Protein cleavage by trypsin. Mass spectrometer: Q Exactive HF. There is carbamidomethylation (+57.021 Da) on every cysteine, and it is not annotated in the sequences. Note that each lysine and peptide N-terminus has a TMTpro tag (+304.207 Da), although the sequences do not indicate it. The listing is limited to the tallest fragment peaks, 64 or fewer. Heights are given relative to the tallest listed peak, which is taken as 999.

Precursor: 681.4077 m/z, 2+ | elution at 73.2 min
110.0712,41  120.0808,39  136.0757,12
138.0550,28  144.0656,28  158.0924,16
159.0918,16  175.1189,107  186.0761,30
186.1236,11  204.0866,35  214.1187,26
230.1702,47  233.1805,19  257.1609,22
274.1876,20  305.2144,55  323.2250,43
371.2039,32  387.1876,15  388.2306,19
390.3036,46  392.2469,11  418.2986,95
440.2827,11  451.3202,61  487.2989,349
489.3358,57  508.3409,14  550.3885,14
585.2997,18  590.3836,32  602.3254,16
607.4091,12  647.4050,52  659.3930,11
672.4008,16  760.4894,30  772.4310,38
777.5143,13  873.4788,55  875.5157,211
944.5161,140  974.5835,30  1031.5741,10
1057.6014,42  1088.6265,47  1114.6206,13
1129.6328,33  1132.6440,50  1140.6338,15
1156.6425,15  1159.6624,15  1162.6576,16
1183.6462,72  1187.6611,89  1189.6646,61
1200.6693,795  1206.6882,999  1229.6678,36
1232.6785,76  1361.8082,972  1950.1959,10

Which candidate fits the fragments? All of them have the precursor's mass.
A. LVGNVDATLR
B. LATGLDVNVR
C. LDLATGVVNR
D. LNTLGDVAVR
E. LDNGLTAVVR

B.

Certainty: 0.99
What each peak is: 175.1189 (y1), 274.1876 (y2), 388.2306 (y3), 487.2989 (y4), 602.3254 (y5), 772.4310 (y7), 873.4788 (y8), 944.5161 (y9), 418.2986 (b1), 489.3358 (b2), 590.3836 (b3), 647.4050 (b4), 760.4894 (b5), 875.5157 (b6), 974.5835 (b7), 1088.6265 (b8), 158.0924 (y1-NH3), 257.1609 (y2-NH3), 371.2039 (y3-NH3), 585.2997 (y5-NH3), 390.3036 (a1), 672.4008 (prec-H2O++), 1361.8082 (prec), 387.1876 (internal TGLD), 305.2144 (cleaved tag)